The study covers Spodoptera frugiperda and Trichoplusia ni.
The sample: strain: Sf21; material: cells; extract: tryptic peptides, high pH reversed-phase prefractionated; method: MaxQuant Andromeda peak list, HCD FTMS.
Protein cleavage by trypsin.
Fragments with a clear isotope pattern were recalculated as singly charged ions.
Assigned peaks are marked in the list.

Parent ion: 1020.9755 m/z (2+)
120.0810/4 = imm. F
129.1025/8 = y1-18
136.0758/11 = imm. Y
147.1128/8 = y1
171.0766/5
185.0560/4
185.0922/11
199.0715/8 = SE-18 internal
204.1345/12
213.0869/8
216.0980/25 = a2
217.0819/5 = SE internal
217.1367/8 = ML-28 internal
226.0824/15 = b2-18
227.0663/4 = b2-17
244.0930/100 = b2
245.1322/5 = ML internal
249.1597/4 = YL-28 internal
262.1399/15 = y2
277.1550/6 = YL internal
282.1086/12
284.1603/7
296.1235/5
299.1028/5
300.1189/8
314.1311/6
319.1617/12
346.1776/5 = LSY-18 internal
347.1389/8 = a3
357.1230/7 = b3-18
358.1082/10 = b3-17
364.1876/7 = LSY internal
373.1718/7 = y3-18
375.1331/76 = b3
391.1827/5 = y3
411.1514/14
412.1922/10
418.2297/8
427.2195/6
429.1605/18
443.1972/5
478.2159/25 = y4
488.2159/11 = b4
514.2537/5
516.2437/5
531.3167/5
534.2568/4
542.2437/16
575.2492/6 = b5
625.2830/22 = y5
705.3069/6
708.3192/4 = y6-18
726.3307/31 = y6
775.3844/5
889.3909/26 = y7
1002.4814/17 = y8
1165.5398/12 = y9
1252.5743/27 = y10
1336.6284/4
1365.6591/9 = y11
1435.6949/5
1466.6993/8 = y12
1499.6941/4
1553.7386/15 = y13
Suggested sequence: NEMLSTLSYLYTFSEDK 99%
Chemical formula: C91H137N19O32S; Calculated monoisotopic mass: 2039.9398 Da; Share of listed intensity explained: 72%; Bond coverage: 15 of 16; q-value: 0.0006; Protein: SFRICE_021592 (SFRICE_021592, A0A2H1VEV3); Species: Spodoptera frugiperda